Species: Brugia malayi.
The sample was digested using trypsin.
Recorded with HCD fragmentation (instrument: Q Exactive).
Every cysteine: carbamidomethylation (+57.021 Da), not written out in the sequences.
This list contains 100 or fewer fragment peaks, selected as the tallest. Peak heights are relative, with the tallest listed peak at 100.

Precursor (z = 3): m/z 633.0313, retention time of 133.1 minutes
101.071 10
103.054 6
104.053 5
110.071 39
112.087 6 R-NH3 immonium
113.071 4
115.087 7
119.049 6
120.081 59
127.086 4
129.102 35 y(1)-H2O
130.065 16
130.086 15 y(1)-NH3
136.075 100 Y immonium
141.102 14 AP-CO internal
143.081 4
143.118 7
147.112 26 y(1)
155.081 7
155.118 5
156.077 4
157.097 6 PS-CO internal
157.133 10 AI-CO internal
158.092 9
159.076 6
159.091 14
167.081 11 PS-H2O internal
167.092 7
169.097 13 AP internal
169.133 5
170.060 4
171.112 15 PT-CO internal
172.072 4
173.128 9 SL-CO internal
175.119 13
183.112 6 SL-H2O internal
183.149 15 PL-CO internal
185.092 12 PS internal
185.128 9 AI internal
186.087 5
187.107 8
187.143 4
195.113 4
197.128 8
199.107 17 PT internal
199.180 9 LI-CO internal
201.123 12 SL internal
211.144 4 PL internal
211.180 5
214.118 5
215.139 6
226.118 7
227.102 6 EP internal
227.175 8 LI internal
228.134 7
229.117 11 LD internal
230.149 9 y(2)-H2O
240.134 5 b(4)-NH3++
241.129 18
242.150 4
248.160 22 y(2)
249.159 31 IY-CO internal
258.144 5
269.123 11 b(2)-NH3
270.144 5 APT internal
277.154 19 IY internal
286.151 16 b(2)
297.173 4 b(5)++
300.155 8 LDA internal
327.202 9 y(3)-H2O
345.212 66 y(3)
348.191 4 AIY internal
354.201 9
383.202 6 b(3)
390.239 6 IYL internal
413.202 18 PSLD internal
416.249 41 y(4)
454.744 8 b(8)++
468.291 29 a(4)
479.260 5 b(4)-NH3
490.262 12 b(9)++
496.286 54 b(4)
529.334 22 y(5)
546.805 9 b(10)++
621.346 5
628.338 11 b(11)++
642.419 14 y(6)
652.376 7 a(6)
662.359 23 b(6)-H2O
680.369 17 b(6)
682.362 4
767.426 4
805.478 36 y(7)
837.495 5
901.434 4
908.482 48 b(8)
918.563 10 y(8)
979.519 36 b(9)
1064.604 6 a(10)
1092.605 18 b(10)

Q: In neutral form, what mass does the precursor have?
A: 1896.072 Da, where the mass equals 3 times (m/z − 1.00728).

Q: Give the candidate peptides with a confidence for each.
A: REPLPSLDAIYLIAPTK (confidence 99%)

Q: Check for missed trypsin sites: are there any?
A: It contains 1, located after R1.

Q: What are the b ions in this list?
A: b2, b3, b4, b5, b6, b8, b9, b10 and b11.

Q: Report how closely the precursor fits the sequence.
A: The m/z calculates to 633.0313, so the error is 0.0 ppm.